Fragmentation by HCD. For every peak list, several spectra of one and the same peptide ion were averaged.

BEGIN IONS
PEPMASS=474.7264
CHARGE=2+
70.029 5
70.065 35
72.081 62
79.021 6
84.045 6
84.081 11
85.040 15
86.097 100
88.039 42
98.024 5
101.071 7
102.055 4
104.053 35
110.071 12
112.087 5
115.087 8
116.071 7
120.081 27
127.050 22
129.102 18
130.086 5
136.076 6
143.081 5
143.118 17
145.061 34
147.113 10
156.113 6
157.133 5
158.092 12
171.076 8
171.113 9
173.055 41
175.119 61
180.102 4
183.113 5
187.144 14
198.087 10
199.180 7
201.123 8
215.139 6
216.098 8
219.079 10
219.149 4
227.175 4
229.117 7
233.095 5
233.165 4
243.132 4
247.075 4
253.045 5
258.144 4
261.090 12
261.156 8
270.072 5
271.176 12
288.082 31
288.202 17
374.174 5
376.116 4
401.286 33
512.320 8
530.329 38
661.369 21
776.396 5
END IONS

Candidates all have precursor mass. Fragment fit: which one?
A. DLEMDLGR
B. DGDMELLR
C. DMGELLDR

B, sequence DGDMELLR.

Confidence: almost certain, 99%
What each peak is: imm. E-H2O at 84.045 | imm. L/I at 86.097 | a1 at 88.039 | imm. E at 102.055 | imm. M at 104.053 | imm. R-NH3 at 112.087 | a2 at 145.061 | y1-NH3 at 158.092 | b2 at 173.055 | y1 at 175.119 | int. LL-CO at 199.180 | int. EL-CO at 215.139 | int. DM-CO at 219.079 | int. LL at 227.175 | int. ME-CO at 233.095 | int. EL at 243.132 | int. DM at 247.075 | int. ME at 261.090 | b3-H2O at 270.072 | y2-NH3 at 271.176 | b3 at 288.082 | y2 at 288.202 | int. MEL at 374.174 | int. DME at 376.116 | y3 at 401.286 | y4-H2O at 512.320 | y4 at 530.329 | y5 at 661.369 | y6 at 776.396